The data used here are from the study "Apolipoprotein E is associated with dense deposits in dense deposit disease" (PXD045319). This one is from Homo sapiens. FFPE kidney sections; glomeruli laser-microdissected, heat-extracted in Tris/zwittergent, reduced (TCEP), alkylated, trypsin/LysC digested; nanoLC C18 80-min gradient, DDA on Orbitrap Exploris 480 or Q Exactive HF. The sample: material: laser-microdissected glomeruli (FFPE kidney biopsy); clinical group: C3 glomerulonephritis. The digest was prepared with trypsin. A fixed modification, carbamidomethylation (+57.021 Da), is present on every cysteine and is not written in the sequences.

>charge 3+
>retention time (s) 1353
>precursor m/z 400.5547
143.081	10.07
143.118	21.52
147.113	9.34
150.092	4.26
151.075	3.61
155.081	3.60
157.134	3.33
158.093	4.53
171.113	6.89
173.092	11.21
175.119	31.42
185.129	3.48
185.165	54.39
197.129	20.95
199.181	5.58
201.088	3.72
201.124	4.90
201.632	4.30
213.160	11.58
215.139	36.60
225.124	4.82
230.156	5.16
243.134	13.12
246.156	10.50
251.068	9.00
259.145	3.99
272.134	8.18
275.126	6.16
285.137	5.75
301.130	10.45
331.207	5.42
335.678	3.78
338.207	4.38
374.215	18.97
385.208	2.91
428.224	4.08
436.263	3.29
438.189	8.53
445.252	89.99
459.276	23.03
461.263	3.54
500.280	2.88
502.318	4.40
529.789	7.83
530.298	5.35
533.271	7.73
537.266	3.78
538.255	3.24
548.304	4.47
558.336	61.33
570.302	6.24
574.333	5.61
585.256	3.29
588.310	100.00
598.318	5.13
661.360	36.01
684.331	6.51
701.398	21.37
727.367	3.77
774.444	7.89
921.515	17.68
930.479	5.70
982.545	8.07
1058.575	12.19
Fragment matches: 175.119 [y1], 201.632 [y3 2+], 259.145 [y4 2+], 436.263 [y7 2+], 500.280 [y8 2+], 201.088 [b2], 158.093 [y1-NH3], 982.545 [y8-NH3], 173.092 [a2]
Matches:
1) AEQLLQDARR | probable
PTMs: none; Chemical formula: C49H86N18O17; Calculated monoisotopic mass: 1198.6418 Da; Error: +0.4 ppm; Intensity explained: 9%; Bonds covered: 5 of 9; Protein: Laminin subunit beta-2 (LAMB2, P55268); Protein's organism: Homo sapiens; Order not shown by the fragments: A1-E2, L4-Q6, A8-R9
Likely co-fragmented peptide: AAVYHHFISDGVRK [z=4] - 143.081 [b2], 147.113 [y1], 574.333 [y5], 661.360 [y6], 774.444 [y7], 921.515 [y8], 1058.575 [y9]